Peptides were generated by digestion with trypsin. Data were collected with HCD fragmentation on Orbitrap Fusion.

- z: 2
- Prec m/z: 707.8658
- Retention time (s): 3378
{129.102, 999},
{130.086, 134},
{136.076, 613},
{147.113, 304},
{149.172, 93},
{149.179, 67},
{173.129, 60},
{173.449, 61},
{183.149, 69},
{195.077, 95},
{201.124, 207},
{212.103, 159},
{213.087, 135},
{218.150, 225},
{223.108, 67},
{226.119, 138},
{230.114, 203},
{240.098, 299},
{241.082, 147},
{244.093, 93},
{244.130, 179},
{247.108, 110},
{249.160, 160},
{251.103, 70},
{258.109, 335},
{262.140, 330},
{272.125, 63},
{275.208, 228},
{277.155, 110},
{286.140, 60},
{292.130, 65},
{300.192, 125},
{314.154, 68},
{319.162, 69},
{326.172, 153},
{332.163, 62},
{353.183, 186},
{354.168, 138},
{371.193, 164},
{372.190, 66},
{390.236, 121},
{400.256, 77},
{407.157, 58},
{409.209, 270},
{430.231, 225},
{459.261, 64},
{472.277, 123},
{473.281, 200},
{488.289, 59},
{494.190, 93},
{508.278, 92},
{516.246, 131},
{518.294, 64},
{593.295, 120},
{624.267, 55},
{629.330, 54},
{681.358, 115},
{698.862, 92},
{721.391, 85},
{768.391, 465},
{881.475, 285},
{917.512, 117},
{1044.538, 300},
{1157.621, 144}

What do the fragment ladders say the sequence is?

Precursor m/z 707.8658, charge 2+, neutral mass 1413.717 Da.

y ladder, starting at 19.018 for water plus a proton, read from the C-terminus:
y1 147.113: +128.095 = K
y2 275.208: +128.095 = K
y3 390.236: +115.028 = D
y4 518.294: +128.058 = Q
y5 681.358: +163.064 = Y
y6 768.391: +87.033 = S
y7 881.475: +113.084 = L/I
y8 1044.538: +163.063 = Y
y9 1157.621: +113.083 = L/I
MH+ minus the last y ion: 257.10 = a mass that would fit A + W, or C(+57.02) + P, or E + Q

b series read N-terminus first; origin at a proton (1.007):
b2 258.109: +257.102 = a mass that would fit A + W, or C(+57.02) + P, or E + Q
b3 371.193: +113.084 = L/I

Combined: (257.102 Da)LYLSYQDKK. These steps give only the mass of each gap. Each L may be isoleucine.

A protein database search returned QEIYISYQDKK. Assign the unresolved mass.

The gap of 257.102 is QE, calculated 257.101.
The peptide's calculated mass is 1413.714 Da.

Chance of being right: 99%
Marked peaks: 129.102 (y1-H2O+); 136.076 (Y immonium); 768.391 (y6+); 258.109 (b2+); 147.113 (y1+); 1044.538 (y8+); 240.098 (b2-H2O+); 881.475 (y7+); 275.208 (y2+); 201.124 (int. IS); 230.114 (a2+); 353.183 (b3-H2O+); 244.130 (int. DK); 371.193 (b3+); 249.160 (int. IY-CO); 241.082 (b2-NH3+); 1157.621 (y9+); 354.168 (b3-NH3+); 130.086 (y1-NH3+); 516.246 (b4-H2O+); 390.236 (y3+); 681.358 (y5+); 277.155 (int. IY); 244.093 (int. QD); 494.190 (int. SYQD); 698.862 (p-H2O++); 251.103 (int. SY); 223.108 (int. SY-CO); 372.190 (int. QDK); 292.130 (int. YQ); 518.294 (y4+); 173.129 (int. IS-CO); 407.157 (int. YQD); 629.330 (b5-H2O+)